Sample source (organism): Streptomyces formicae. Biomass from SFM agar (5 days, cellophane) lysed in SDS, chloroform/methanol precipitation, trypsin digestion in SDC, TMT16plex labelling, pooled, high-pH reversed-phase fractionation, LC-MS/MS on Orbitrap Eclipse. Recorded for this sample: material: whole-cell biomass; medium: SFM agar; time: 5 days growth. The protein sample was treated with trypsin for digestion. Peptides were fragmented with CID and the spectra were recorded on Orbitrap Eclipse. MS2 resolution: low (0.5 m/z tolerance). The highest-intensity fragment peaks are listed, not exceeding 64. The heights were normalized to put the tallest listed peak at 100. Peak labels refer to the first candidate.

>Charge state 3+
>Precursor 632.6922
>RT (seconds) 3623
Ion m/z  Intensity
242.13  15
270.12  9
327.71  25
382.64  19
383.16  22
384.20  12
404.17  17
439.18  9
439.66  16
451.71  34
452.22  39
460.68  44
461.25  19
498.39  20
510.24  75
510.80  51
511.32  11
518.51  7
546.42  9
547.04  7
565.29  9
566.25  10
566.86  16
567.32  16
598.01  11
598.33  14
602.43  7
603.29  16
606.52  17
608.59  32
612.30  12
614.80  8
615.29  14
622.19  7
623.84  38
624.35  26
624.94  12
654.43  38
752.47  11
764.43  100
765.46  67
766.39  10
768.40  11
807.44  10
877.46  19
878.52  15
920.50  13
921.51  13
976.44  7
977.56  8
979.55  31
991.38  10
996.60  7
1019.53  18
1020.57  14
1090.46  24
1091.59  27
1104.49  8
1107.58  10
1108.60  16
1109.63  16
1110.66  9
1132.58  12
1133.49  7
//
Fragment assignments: 383.16 (y3) | 764.43 (y7) | 382.64 (y7++) | 877.46 (y8) | 439.66 (y8++) | 976.44 (y9) | 624.35 (y12++) | 807.44 (b6) | 920.50 (b7) | 460.68 (b7++) | 1019.53 (b8) | 510.24 (b8++) | 1132.58 (b9) | 566.86 (b9++) | 606.52 (b10-H2O++) | 615.29 (b10++ or y12-H2O++) | 1020.57 (b8 13C) | 1133.49 (b9 13C)
Assignment: (tmtpro)-TGADGTLVIPVNAHAR - 90%
Formula: C76[13C]7H139N23[15N]2O25 | Calculated monoisotopic mass: 1895.0549 Da | Precursor error: -0.1 ppm | Explained intensity: 36% | Bond coverage: 6 of 15 | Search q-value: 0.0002 | Protein: Deferrochelatase (KY5_3984, A0A291QBJ7) | Protein's organism: Streptomyces formicae | Precursor neutral mass: 1895.055 Da | Stretches of unproven order: T1-D4, G5-T6, P10-A13, H14-R16